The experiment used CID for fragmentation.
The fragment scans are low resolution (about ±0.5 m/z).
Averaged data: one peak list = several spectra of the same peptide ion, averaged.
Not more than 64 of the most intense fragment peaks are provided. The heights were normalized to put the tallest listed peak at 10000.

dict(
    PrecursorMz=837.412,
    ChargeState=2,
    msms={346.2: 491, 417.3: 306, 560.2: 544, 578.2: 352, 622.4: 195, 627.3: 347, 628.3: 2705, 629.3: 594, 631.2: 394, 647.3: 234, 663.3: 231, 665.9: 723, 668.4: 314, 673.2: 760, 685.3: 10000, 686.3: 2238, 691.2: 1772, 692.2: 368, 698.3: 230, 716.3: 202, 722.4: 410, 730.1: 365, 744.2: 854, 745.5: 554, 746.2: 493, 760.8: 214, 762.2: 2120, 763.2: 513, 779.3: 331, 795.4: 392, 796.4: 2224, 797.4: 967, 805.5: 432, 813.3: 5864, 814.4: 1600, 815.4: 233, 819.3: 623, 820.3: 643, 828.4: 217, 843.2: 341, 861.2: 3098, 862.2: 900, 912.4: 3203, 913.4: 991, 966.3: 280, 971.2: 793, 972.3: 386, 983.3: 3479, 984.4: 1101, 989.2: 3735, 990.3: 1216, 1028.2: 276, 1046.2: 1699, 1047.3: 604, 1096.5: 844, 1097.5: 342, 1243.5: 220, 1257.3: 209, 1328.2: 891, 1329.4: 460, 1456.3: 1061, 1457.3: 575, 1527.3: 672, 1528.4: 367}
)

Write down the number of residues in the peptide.
16 residues long.

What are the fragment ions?
- y3, 346.2
- y4, 417.3
- b5-H2O, 560.2
- b5, 578.2
- y6, 628.3
- y6 isotope, 629.3
- a6, 663.3
- y13++, 665.9
- b6-H2O, 673.2
- y7, 685.3
- y7 isotope, 686.3
- b6, 691.2
- b6 isotope, 692.2
- y14++, 722.4
- b7-H2O, 744.2
- b7, 762.2
- b7 isotope, 763.2
- y8-NH3, 796.4
- y8-NH3 isotope, 797.4
- y8, 813.3
- y8 isotope, 814.4
- precursor-H2O++, 828.4
- b8-H2O, 843.2
- b8, 861.2
- b8 isotope, 862.2
- y9, 912.4
- y9 isotope, 913.4
- y10-NH3, 966.3
- b9-H2O, 971.2
- y10, 983.3
- y10 isotope, 984.4
- b9, 989.2
- b9 isotope, 990.3
- b10-H2O, 1028.2
- b10, 1046.2
- b10 isotope, 1047.3
- y11, 1096.5
- y11 isotope, 1097.5
- y12, 1243.5
- b12, 1257.3
- b13, 1328.2
- b14, 1456.3
- b14 isotope, 1457.3

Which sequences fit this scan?
DDLSM[Oxidation]IAVQGPNAQAK
Conf.: 99%

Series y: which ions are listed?
y3, y4, y6, y7, y8, y9, y10, y11, y12, y13 and y14.

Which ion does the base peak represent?
m/z 685.3 represents y7, namely the last 7 residues (GPNAQAK), charge 1+.